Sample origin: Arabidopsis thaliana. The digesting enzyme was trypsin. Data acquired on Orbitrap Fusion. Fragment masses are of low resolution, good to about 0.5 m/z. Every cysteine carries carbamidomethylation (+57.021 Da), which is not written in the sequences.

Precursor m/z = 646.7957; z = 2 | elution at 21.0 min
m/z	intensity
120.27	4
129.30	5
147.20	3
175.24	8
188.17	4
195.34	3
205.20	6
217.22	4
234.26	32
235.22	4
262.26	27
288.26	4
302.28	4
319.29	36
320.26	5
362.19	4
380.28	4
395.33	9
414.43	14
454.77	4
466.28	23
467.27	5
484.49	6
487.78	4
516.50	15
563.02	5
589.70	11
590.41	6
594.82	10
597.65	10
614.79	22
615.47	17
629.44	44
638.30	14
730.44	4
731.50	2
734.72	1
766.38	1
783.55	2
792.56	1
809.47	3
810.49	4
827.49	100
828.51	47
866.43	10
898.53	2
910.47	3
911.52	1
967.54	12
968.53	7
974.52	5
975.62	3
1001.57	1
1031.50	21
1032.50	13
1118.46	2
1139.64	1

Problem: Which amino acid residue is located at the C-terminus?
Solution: Arginine, symbol R.

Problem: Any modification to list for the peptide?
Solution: Yes, it is modified: oxidation on M4.

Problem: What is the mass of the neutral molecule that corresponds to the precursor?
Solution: (m/z − 1.00728) × 2 = 1291.577 Da.

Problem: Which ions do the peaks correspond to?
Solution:
827.49,y7
828.51,y7 isotope
629.44,y5
319.29,b3
234.26,a2
262.26,b2
466.28,b4
1031.50,y9
516.50,y9 2+
414.43,y7 2+
1032.50,y9 isotope
589.70,y10 2+
395.33,y3
175.24,y1
974.52,y8
467.27,b4 isotope
810.49,y7-NH3
487.78,y8 2+
302.28,b3-NH3
730.44,y6
120.27,immonium F
975.62,y8 isotope
809.47,y7-H2O
898.53,b8
731.50,y6 isotope

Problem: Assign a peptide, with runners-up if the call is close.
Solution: NFGM[+15.9949]PTPHGYR 99%

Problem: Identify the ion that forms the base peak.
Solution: The m/z 827.49 peak is y7, meaning the last 7 residues (PTPHGYR), charge 1+.

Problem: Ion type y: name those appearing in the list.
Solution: y1, y3, y5, y6, y7, y8, y9 and y10.

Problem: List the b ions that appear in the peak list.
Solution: b2, b3, b4 and b8.

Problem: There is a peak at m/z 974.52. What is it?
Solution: That peak, m/z 974.52, is y8: the last 8 residues (MPTPHGYR), charge 1+.